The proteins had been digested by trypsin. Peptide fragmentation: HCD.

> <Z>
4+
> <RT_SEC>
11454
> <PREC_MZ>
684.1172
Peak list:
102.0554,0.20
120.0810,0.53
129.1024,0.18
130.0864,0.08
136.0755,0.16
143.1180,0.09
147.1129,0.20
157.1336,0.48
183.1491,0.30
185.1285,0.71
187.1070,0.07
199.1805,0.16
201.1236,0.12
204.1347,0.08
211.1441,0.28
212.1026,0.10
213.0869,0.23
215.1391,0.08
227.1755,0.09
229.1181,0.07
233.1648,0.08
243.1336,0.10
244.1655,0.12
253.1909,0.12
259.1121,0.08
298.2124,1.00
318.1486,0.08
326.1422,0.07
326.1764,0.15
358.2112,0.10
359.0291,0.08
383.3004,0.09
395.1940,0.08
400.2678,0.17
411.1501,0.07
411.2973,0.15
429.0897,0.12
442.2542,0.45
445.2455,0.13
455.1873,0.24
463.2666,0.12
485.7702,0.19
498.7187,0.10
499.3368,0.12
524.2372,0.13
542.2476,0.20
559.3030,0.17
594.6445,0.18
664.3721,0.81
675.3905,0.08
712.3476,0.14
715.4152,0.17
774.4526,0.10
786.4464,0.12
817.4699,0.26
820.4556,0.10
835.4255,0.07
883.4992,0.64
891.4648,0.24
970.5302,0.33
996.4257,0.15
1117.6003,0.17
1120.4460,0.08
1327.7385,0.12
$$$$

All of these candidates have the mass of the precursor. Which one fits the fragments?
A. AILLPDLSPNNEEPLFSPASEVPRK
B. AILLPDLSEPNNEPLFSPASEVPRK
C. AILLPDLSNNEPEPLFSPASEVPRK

Answer: B

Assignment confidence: 0.99
Fragment annotation: 147.1129 y1, 400.2678 y3, 499.3368 y4, 715.4152 y6, 358.2112 y6^2, 786.4464 y7, 883.4992 y8, 442.2542 y8^2, 970.5302 y9, 485.7702 y9^2, 1117.6003 y10, 559.3030 y10^2, 1327.7385 y12, 664.3721 y12^2, 891.4648 y16^2, 594.6445 y16^3, 185.1285 b2, 298.2124 b3, 411.2973 b4, 129.1024 y1-H2O, 130.0864 y1-NH3, 157.1336 a2, 383.3004 a4, 183.1491 internal-LP-CO, 199.1805 internal-IL-CO, 201.1236 internal-LS, 211.1441 internal-LP, 212.1026 internal-PN, 213.0869 internal-PD, 227.1755 internal-IL, 229.1181 internal-DL, 445.2455 internal-PLFS, 455.1873 internal-EPNN, 542.2476 internal-PDLSE, 102.0554 imm. E, 120.0810 imm. F